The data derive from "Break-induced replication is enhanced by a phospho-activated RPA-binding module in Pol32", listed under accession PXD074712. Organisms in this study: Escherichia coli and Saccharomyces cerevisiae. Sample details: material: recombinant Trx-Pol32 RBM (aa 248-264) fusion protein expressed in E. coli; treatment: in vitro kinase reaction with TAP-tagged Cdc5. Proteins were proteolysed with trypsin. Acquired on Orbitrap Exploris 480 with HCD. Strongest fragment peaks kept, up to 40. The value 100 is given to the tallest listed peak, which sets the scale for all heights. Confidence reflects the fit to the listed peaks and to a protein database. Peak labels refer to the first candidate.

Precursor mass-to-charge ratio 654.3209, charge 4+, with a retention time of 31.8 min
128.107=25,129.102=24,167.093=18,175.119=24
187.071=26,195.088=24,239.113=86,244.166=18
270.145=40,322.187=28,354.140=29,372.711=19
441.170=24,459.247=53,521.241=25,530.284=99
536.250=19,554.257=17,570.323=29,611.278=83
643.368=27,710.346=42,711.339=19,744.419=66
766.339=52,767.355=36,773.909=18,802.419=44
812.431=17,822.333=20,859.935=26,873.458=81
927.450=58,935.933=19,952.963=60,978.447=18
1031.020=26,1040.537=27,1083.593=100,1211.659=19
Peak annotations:
175.12 → y1
187.07 → int. GE
239.11 → b2
322.19 → y2
354.14 → b3
372.71 → y6^2
441.17 → b4
459.25 → y3
530.28 → y4
536.25 → b5-18
554.26 → b5
611.28 → b6
643.37 → y5
710.35 → b7
744.42 → y6
766.34 → b15^2
773.91 → y13^2
802.42 → y14^2
859.94 → y15^2
873.46 → y7
935.93 → b18^2
952.96 → y17^2
1031.02 → y19^2
1083.59 → y9
1211.66 → y10
Interpretation: THDSIGVGEDGPTHQPIETLAHFR 0.99
Modified residues: none
Formula: C113H172N34O38
Error: -1.0 ppm
Explained intensity: 73%
Organism: Saccharomyces cerevisiae
Observed mass: 2613.254 Da
Specificity: one end was not made by the enzyme
Residues the ladder does not order: T1-H2, G8-E9, P12-H14, P16-I17